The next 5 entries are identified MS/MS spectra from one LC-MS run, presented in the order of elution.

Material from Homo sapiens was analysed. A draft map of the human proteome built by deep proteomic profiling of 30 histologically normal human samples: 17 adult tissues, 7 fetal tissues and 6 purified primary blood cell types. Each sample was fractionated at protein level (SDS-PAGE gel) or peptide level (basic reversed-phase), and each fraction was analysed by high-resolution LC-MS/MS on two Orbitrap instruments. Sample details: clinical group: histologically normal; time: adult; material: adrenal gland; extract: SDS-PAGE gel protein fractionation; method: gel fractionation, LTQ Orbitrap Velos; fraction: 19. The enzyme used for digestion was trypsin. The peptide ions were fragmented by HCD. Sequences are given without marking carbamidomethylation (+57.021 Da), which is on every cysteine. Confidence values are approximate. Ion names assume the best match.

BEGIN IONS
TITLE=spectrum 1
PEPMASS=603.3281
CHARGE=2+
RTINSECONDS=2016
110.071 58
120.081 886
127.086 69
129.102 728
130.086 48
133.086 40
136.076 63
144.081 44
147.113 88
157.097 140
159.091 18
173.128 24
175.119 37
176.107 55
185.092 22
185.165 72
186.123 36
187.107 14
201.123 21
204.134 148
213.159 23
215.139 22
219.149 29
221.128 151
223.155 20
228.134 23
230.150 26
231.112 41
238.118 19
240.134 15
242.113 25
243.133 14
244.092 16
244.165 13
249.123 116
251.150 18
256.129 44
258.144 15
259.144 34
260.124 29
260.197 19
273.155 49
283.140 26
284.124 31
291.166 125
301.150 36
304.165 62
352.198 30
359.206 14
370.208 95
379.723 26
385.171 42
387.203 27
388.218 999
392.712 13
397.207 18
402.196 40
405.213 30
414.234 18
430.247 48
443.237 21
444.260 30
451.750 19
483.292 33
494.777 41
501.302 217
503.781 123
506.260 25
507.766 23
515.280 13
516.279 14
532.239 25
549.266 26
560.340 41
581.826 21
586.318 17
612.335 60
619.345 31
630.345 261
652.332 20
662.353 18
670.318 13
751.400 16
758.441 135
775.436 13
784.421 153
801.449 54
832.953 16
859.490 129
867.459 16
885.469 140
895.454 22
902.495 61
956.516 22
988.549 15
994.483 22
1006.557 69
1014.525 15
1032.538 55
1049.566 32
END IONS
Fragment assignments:
120.08,Imm-F
129.10,y1-H2O
130.09,y1-NH3
147.11,y1
157.10,internal-PS-CO
185.09,internal-PS
186.12,y2-H2O
187.11,y2-NH3
204.13,y2
215.14,internal-EL-CO
221.13,internal-FT-CO
230.15,internal-TK
231.11,internal-FT-H2O
240.13,internal-KE-H2O
242.11,internal-PSG
243.13,internal-EL
249.12,internal-FT
258.14,internal-KE
273.16,y3-H2O
291.17,y3
370.21,y4-H2O
379.72,y7(2+)
388.22,y4
430.25,y8(2+)
483.29,y5-H2O
494.78,y9-H2O(2+)
501.30,y5
503.78,y9(2+)
506.26,internal-FTKE
612.34,y6-H2O
630.35,y6
758.44,y7
859.49,y8
988.55,y9-H2O
1006.56,y9
Plausible peptides: {"[Carbamyl]-GVFTKELPSGK": "98%"}

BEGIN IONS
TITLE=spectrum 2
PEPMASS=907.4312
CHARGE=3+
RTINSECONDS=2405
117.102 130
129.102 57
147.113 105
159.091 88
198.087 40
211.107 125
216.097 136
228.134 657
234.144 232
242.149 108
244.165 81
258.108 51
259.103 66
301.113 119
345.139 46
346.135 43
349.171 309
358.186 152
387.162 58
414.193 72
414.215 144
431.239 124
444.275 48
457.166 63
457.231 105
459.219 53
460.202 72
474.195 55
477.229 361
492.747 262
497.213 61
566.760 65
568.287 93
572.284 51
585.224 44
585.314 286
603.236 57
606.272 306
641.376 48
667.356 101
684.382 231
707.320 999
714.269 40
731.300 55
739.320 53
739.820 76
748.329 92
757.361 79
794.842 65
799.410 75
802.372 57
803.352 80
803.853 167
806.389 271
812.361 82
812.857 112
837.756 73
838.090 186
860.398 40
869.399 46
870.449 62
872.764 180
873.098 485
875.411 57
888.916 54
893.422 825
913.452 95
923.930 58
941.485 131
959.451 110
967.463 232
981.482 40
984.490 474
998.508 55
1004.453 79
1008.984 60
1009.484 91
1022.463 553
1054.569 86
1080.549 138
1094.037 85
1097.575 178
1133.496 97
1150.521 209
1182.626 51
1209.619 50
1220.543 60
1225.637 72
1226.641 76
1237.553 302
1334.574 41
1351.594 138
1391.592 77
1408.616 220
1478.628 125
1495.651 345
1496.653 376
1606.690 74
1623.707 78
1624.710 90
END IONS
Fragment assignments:
129.10,y1-H2O
147.11,y1
159.09,Imm-W
198.09,internal-QS-H2O
211.11,b2-NH3
216.10,internal-QS
228.13,b2
234.14,y2
242.15,internal-LQ
258.11,internal-QE
259.10,internal-SGN
301.11,internal-DNA
345.14,internal-SQE
346.14,internal-SGNS
349.17,y3
358.19,internal-WK[Carbamyl]
387.16,internal-QSGN
414.22,b3
457.23,b7(2+)
459.22,y4-H2O
460.20,y4-NH3
477.23,y4
492.75,b8(2+)
566.76,y10-H2O(2+)
568.29,b4-NH3
572.28,internal-WK[Carbamyl]VD
585.31,b4
606.27,y5
667.36,b5-NH3
684.38,b5
707.32,y6
739.32,y14-H2O(2+)
739.82,y14-NH3(2+)
748.33,y14(2+)
799.41,b6
803.35,y15-H2O(2+)
806.39,y7
812.36,y15(2+)
812.86,y15(2+) iso1
875.41,y8-H2O
893.42,y8
913.45,b7
967.46,b8-NH3
984.49,b8
1004.45,y9-H2O
1022.46,y9
1080.55,b9-NH3
1097.58,b9
1133.50,y10-NH3
1150.52,y10
1225.64,b10
1226.64,b10 iso1
1237.55,y11
1334.57,y12-NH3
1351.59,y12
1391.59,y13-NH3
1408.62,y13
1478.63,y14-NH3
1495.65,y14
1496.65,y14 iso1
1606.69,y15-NH3
1623.71,y15
1624.71,y15 iso1
Plausible peptides: {"VQWK[Carbamyl]VDNALQSGNSQESVTEQDSK": "98%"}

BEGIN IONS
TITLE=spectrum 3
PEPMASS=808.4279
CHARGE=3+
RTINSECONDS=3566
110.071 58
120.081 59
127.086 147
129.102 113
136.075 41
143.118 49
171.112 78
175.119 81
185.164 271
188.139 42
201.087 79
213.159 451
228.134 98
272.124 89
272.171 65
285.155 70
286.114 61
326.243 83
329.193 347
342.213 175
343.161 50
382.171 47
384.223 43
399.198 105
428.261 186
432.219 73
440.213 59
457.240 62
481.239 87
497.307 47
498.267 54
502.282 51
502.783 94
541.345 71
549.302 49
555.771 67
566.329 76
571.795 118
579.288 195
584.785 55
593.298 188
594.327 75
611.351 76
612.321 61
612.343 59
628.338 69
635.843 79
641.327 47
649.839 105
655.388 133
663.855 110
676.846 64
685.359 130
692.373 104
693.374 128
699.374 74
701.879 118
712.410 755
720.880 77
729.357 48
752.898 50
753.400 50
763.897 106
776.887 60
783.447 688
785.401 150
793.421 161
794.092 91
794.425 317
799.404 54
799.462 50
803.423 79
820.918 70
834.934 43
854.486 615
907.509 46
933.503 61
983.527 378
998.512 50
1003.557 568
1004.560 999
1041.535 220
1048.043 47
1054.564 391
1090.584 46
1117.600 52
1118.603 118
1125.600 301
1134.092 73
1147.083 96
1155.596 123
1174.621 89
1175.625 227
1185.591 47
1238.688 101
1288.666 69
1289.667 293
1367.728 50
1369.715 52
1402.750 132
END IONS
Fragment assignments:
110.07,Imm-H
120.08,Imm-F
129.10,a1
175.12,y1
185.16,internal-LV-CO
201.09,internal-AE
213.16,internal-LV
228.13,internal-NL
272.12,internal-AAE
272.17,y2
285.16,internal-GNL
329.19,y3
342.21,b3
343.16,internal-AAEA
384.22,internal-GNLV
428.26,y4
440.21,b4-NH3
457.24,b4
481.24,internal-ITHE
541.35,y5
584.79,b10-NH3(2+)
593.30,b10(2+)
641.33,b11-NH3(2+)
649.84,b11(2+)
655.39,y6
676.85,b12-NH3(2+)
685.36,b12(2+)
712.41,y7
720.88,b13(2+)
752.90,y15(2+)
753.40,y15(2+) iso1
776.89,b14-NH3(2+)
783.45,y8
785.40,b14(2+)
803.42,y16(2+)
820.92,b15(2+)
854.49,y9
933.50,y18(2+)
983.53,y10
998.51,b19(2+)
1041.54,y20(2+)
1048.04,b20(2+)
1054.56,y11
1125.60,y12
1134.09,y22(2+)
1185.59,b10
1238.69,y13
1367.73,y14
1369.72,b12
Plausible peptides: {"[Carbamyl]-IGKDTFITHELAAEAAGNLVGPR": "99%"}

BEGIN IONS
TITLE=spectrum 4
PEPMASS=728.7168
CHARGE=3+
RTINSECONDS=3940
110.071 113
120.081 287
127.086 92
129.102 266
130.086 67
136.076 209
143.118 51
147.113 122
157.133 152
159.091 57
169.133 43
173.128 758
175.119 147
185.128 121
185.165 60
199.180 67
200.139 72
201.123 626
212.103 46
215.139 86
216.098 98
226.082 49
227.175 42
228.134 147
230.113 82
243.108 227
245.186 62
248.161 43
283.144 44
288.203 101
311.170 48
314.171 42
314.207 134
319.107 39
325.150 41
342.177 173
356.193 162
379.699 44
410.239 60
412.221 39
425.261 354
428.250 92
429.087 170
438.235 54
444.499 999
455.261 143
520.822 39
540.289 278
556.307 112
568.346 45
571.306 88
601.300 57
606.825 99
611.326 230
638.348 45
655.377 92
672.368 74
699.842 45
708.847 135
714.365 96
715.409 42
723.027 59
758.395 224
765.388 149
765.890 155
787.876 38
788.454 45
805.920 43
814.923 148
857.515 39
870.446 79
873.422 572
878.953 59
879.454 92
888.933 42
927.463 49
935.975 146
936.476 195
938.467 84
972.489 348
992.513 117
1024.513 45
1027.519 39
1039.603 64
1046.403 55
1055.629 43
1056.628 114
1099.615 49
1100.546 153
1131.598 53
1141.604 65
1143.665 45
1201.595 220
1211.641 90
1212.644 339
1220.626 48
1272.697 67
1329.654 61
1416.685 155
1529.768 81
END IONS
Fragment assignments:
110.07,Imm-H
120.08,Imm-F
173.13,a2
175.12,y1
199.18,internal-II-CO
200.14,internal-IN-CO
201.12,b2
212.10,internal-QT-H2O
216.10,internal-SQ
227.18,internal-II
228.13,internal-IN
230.11,internal-QT
243.11,internal-NQ
288.20,y2
314.21,b3
342.18,internal-NQV
356.19,internal-INQ
379.70,y6(2+)
410.24,b4-H2O
425.26,y3
428.25,b4
455.26,internal-INQV
540.29,y4
556.31,b5
601.30,y10(2+)
611.33,y5
638.35,b6-NH3
655.38,b6
699.84,y12-H2O(2+)
708.85,y12(2+)
758.40,y6
765.39,y13(2+)
765.89,y13(2+) iso1
805.92,y14-H2O(2+)
814.92,y14(2+)
870.45,y15-NH3(2+)
873.42,y7
878.95,y15(2+)
879.45,y15(2+) iso1
927.46,y16-NH3(2+)
935.98,y16(2+)
936.48,y16(2+) iso1
972.49,y8
992.51,y17(2+)
1100.55,y9
1201.60,y10
1329.65,y11
1416.69,y12
1529.77,y13
Plausible peptides: {"SIINQVLSQTQVDFAN[Deamidated]HLR": "99%"}

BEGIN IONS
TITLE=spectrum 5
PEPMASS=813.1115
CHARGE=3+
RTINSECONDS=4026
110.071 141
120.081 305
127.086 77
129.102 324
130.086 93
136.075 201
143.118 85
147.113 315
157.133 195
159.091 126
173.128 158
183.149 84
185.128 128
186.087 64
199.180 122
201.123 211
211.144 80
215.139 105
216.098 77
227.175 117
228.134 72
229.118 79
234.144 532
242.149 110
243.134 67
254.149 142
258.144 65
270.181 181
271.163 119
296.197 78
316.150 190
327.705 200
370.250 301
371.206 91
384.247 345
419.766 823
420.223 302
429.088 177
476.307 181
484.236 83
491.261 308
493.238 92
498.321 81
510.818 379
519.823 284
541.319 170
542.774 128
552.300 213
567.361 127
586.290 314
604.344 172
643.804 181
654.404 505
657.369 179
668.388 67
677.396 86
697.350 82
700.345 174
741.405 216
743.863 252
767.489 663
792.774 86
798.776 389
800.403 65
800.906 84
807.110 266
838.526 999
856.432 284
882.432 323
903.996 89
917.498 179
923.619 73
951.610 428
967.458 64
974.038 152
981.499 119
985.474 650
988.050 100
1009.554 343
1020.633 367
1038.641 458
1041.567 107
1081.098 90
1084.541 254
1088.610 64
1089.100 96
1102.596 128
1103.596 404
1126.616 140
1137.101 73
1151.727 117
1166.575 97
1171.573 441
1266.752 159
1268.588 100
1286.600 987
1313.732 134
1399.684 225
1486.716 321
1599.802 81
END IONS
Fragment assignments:
110.07,Imm-H
129.10,y1-H2O
130.09,y1-NH3
147.11,y1
157.13,internal-IA-CO
159.09,Imm-W
173.13,internal-LS-CO
185.13,internal-IA
199.18,internal-LI-CO
201.12,internal-LS
227.18,internal-LI
229.12,internal-ID
234.14,y2
271.16,b4(2+)
316.15,internal-SID
327.71,b5(2+)
371.21,y6(2+)
384.25,b6(2+)
419.77,b7(2+)
420.22,y3
476.31,b8(2+)
484.24,y8-H2O(2+)
491.26,y4
493.24,y8(2+)
510.82,b9-H2O(2+)
519.82,b9(2+)
541.32,b4
542.77,y9(2+)
567.36,b10-H2O(2+)
586.29,y10(2+)
604.34,y5
643.80,y11(2+)
654.40,b5
668.39,b12-H2O(2+)
677.40,b12(2+)
700.35,y12(2+)
741.41,y6
743.86,y13(2+)
767.49,b6
800.40,y14(2+)
800.91,y14(2+) iso1
807.11,precursor-H2O(3+)
838.53,b7
856.43,y7
917.50,b16(2+)
923.62,a8
951.61,b8
967.46,y8-H2O
974.04,b17(2+)
985.47,y8
1009.55,b18(2+)
1020.63,b9-H2O
1038.64,b9
1084.54,y9
1102.60,b19(2+)
1137.10,b20-H2O(2+)
1151.73,b10
1171.57,y10
1266.75,b11
1268.59,y11-H2O
1286.60,y11
1399.68,y12
1486.72,y13
1599.80,y14
Plausible peptides: {"[Carbamyl]-RNVKLIALSIDSVEDHLAWSK": "98%"}